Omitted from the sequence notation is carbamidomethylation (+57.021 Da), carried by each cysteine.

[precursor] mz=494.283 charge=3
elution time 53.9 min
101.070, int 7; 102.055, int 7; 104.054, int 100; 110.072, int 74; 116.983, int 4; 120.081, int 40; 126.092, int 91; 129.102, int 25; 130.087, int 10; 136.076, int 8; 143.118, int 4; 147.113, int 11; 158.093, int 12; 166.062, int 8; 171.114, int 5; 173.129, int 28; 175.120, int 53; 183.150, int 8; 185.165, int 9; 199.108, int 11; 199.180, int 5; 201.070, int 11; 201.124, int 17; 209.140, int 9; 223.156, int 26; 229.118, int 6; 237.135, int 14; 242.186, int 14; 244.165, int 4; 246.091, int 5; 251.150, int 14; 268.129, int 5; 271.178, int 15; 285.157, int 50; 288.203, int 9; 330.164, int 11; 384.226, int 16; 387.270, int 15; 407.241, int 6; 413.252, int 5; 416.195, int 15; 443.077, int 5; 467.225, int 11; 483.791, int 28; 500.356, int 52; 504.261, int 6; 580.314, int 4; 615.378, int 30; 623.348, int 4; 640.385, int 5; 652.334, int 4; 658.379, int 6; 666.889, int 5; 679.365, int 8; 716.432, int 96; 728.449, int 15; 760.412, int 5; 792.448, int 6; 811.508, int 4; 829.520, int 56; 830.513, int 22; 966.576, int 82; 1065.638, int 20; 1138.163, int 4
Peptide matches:
1. [Acetyl]-MNKVHITDLVLR	0.80
2. MNK[Acetyl]VHITDLVLR	0.15
The site of the modification is ambiguous.
Protein: Oxaloacetate decarboxylase alpha chain (oadA, A0A0B7GW12)
Residues: 1-12
Precursor neutral mass: 1479.827 Da
What each peak is (best match):
175.120  y1
288.203  y2
387.270  y3
500.356  y4
615.378  y5
716.432  y6
829.520  y7
966.576  y8
483.791  y8++
1065.638  y9
416.195  b3
652.334  b5
158.093  y1-NH3
271.178  y2-NH3
811.508  y7-H2O
201.124  DL-CO internal
209.140  VH-CO internal
223.156  HI-CO internal
229.118  DL internal
237.135  VH internal
251.150  HI internal
330.164  ITD internal
467.225  HITD internal
104.054  immonium M
110.072  immonium H

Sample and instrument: The sample: material: cell pellet. For digestion, trypsin was used. The experiment used Q Exactive as its mass spectrometer.